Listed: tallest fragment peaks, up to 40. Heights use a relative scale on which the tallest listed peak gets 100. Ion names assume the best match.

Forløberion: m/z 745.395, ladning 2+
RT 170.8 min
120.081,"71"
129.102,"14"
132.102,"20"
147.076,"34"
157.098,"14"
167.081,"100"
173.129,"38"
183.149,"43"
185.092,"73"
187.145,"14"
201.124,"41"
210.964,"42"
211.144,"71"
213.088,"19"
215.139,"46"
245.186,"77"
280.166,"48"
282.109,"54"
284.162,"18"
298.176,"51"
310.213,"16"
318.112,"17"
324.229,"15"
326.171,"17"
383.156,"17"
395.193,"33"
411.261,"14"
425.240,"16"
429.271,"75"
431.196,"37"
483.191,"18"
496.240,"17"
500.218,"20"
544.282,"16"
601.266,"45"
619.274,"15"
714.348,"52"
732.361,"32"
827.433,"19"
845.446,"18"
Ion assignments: {"132.102": "y1+", "245.186": "y2+", "429.271": "y4+", "619.274": "b6+", "732.361": "b7+", "845.446": "b8+", "411.261": "y4-H2O+", "284.162": "b3-H2O+", "601.266": "b6-H2O+", "714.348": "b7-H2O+", "827.433": "b8-H2O+", "280.166": "int(PSI-H2O)", "298.176": "int(PSI)", "318.112": "int(GME)", "431.196": "int(IGME)"}
Potential peptides:
  TSIGMELITDPSIL (probable, 90%)
PTMs: none; Formula: C65H112N14O23S; Calculated monoisotopic mass: 1488.7745 Da; Matched intensity: 39%; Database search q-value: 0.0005; Species: Homo sapiens; Order taken from the database: T1-E6, T9-D10, P11-S12

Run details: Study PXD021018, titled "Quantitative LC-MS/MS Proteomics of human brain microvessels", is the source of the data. Sample organism: Homo sapiens. The sample: material: brain microvessels; extract: tryptic peptides (FASP). Digestion protease: trypsin. MS instrument: Q Exactive HF | fragmentation: HCD.